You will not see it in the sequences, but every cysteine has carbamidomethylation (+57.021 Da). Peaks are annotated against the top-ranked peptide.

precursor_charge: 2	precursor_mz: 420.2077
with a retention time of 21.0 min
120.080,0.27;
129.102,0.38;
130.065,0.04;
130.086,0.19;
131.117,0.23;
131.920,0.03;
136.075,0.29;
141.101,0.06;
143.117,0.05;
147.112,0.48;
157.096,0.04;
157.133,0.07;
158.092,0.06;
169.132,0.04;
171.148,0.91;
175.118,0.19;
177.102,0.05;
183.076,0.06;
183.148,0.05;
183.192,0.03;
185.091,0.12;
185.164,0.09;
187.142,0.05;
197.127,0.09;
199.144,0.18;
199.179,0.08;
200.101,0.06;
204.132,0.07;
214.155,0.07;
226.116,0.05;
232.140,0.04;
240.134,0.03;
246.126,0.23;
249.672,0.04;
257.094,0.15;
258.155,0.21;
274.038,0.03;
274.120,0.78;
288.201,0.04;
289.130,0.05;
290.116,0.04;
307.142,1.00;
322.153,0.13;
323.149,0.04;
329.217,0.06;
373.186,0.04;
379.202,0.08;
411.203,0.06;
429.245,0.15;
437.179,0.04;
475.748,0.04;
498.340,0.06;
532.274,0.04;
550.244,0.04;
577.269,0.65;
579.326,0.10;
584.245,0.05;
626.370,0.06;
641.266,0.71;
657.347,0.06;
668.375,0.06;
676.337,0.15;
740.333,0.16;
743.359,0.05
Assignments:
y1 +R 175.118
y2 +M[Oxidation] 322.153
y3 +D 437.179
y4 +F 584.245
y5 +G 641.266
y6 +V 740.333
b2 +VV 199.144
y1-NH3 158.092
y2-CH4SO 258.155
y5-CH4SO 577.269
y6-CH4SO 676.337
a2 171.148
prec-H2O^2 411.203
imm(F) 120.080
Possible peptides: {"VVGFDM[Oxidation]R": 0.99}
Modified residues: oxidation on M6 | Monoisotopic mass: 838.4007 Da | Bond coverage: 6 of 6 | Protein match: Exonuclease mut-7 (mut-7, P34607) | Species: Caenorhabditis elegans | Residues whose order the peaks leave open: none

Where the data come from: Sample from Caenorhabditis elegans. Experimental condition: material: embryos; treatment: heat stress (26 °C); extract: GFP-Trap immunoprecipitation. Peptides were produced with trypsin as the protease. Mass spectrometer Orbitrap Exploris 480, fragmentation HCD.